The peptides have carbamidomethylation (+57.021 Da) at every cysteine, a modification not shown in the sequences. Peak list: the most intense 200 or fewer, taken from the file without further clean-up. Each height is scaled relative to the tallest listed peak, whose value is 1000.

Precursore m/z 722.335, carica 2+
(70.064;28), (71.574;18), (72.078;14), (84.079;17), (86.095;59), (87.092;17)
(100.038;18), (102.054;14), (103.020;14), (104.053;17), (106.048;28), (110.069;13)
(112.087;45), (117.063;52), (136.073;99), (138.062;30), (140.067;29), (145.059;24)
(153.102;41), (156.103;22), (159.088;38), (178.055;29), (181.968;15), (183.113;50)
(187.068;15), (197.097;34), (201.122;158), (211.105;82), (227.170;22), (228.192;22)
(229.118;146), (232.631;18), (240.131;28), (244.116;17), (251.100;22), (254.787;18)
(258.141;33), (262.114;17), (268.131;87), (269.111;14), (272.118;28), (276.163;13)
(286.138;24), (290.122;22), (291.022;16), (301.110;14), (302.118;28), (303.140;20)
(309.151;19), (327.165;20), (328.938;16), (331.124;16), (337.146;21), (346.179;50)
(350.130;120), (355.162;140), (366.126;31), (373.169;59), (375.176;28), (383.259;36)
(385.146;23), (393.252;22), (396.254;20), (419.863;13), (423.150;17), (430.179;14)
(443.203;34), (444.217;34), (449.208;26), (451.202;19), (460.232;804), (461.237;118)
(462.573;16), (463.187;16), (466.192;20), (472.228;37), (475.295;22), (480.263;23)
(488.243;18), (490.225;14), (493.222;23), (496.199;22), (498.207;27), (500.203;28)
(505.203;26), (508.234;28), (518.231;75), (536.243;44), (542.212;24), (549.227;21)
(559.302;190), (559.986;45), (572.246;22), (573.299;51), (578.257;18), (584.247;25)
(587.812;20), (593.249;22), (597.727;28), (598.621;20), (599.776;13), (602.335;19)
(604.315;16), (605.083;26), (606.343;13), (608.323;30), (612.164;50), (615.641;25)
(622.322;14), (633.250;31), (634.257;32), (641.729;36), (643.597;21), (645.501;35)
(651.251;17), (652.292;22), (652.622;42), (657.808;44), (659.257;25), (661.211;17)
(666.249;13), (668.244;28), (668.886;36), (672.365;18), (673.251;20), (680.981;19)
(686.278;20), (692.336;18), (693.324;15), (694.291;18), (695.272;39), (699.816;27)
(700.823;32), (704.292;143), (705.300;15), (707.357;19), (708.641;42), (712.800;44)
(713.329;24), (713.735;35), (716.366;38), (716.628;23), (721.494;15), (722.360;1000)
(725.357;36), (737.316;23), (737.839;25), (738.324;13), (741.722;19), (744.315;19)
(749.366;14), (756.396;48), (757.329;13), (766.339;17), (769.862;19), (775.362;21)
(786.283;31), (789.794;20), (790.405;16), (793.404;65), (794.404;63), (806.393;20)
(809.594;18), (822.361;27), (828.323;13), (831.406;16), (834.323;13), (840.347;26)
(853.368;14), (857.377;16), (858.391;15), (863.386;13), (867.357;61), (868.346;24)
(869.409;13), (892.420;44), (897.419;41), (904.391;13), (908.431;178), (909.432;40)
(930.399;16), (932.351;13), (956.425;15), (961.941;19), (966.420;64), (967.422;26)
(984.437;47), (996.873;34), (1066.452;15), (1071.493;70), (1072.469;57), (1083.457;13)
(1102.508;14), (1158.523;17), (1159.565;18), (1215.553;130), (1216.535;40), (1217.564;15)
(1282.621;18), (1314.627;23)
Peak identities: {"460.232": "y4+", "559.302": "y5+", "908.431": "y8+", "201.122": "a2+", "229.118": "b2+", "704.292": "b7-H2O+", "355.162": "b4-H2O+", "1215.553": "y11+", "461.237": "y4+ isotope", "136.073": "imm Y", "268.131": "b3-H2O+", "211.105": "b2-H2O+", "518.231": "b5-H2O+", "1071.493": "y9+", "793.404": "y7+", "966.420": "b9-H2O+", "794.404": "y7+ isotope", "867.357": "b8-H2O+", "373.169": "b4+", "984.437": "b9+", "112.087": "imm R-NH3", "536.243": "b5+", "657.808": "y12++", "909.432": "y8+ isotope", "443.203": "y4-NH3+", "258.141": "a3+", "633.250": "b6-H2O+", "70.064": "imm P", "967.422": "b9-H2O+ isotope", "713.329": "prec-H2O++", "286.138": "b3+", "1314.627": "y12+", "1158.523": "y10+", "104.053": "imm M", "651.251": "b6+", "423.150": "int GSYD", "705.300": "b7-H2O+ isotope", "72.078": "imm V", "102.054": "a1+"}
Best match: EVGSYDAYVPMGR
P(correct): 99%
Other contenders: n/a
Modified residues: none | Chemical formula: C63H94N16O21S | Backbone bonds with an ion: 8 of 12 | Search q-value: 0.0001 | From protein: Nucleotide pyrophosphatase (HFX_0702, I3R2G5) | Species: Haloferax mediterranei | Precursor neutral mass: 1442.655 Da

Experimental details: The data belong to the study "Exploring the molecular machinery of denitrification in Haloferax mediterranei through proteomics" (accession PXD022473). Source organism: Haloferax mediterranei ATCC 33500. Sample details: strain: R-4 (ATCC 33500); material: membrane fraction (detergent micelles); genotype: wild type; treatment: anaerobic with 50 mM nitrate (denitrifying); time: 6 days anaerobic incubation; medium: 20% salt water with 0.5% yeast extract; extract: Triton X-100 solubilised membrane proteins; method: reversed-phase peptide LC, positive ESI QTOF, Auto MS/MS. The peptides result from digestion with trypsin. Fragmentation = CID.